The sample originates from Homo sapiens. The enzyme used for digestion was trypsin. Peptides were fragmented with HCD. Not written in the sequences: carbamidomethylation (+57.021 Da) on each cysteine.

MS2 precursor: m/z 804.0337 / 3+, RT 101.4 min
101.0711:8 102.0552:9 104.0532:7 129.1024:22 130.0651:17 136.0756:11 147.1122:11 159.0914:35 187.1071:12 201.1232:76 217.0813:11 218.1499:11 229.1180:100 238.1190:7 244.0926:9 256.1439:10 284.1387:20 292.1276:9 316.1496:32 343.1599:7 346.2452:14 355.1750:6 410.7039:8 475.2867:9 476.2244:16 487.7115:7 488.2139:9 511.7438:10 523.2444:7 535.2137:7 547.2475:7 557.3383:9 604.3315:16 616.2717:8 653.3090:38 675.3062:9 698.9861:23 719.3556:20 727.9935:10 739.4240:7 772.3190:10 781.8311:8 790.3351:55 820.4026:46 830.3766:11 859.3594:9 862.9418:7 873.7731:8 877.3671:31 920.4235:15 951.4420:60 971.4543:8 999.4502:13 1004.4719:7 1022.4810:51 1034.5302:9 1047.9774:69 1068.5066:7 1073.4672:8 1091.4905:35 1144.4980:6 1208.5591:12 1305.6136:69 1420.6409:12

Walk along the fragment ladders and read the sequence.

The precursor, m/z 804.0337 with charge state 3+, has neutral mass 2409.079 Da.

y ladder from the C-terminus, baseline water + proton = 19.018:
y1 147.1122: +128.0944 = K
y2 218.1499: +71.0377 = A
y3 346.2452: +128.0953 = K
y4 475.2867: +129.0415 = E
y5 604.3315: +129.0448 = E
y6 719.3556: +115.0241 = D
y7 820.4026: +101.0470 = T
y8 951.4420: +131.0394 = M
y9 1022.4810: +71.0390 = A
y10 1208.5591: +186.0781 = W
y11 1305.6136: +97.0545 = P
y12 1420.6409: +115.0273 = D
Delta mass, final y ion to intact peptide (MH+): 989.45 = a gap, left open

b series, reading in from the N-terminus, initial value a proton (1.007):
b2 229.1180: +228.1107 = a gap that could be D + L/I, or E + V, or M + P
b3 316.1496: +87.0316 = S

b 316.1496 plus y 1420.6409 differs from the neutral mass plus two protons by 674.30 = a gap, left open

What the steps support is [228.1107 Da]S[674.30 Da]DPWAMTDEEKAK; they leave the rest open.

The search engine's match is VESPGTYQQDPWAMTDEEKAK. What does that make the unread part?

228.1107 = VE (calculated 228.111)
674.30 = PGTYQQ (calculated 674.302)
Total: 2409.079 Da calculated, 2409.079 Da from the precursor.

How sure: secure
Peak identities:
147.11: y1 +K
218.15: y2 +A
346.25: y3 +K
475.29: y4 +E
604.33: y5 +E
719.36: y6 +D
820.40: y7 +T
410.70: y7++
951.44: y8 +M
476.22: y8++
1022.48: y9 +A
511.74: y9++
1208.56: y10 +W
1305.61: y11 +P
653.31: y11++
1420.64: y12 +D
999.45: y17++
1047.98: y18++ +P
698.99: y18+++
1091.49: y19++ +S
727.99: y19+++
229.12: b2 +VE
316.15: b3 +S
129.10: y1-H2O
1004.47: y9-H2O
201.12: a2
217.08: int. ES
244.09: int. QD
256.14: int. PW-CO
284.14: int. PW
292.13: int. YQ
343.16: int. SPGT
355.18: int. PWA
535.21: int. YQQD
547.25: int. PGTYQ
675.31: int. PGTYQQ
101.07: Q immonium
102.06: E immonium
104.05: M immonium
136.08: Y immonium
159.09: W immonium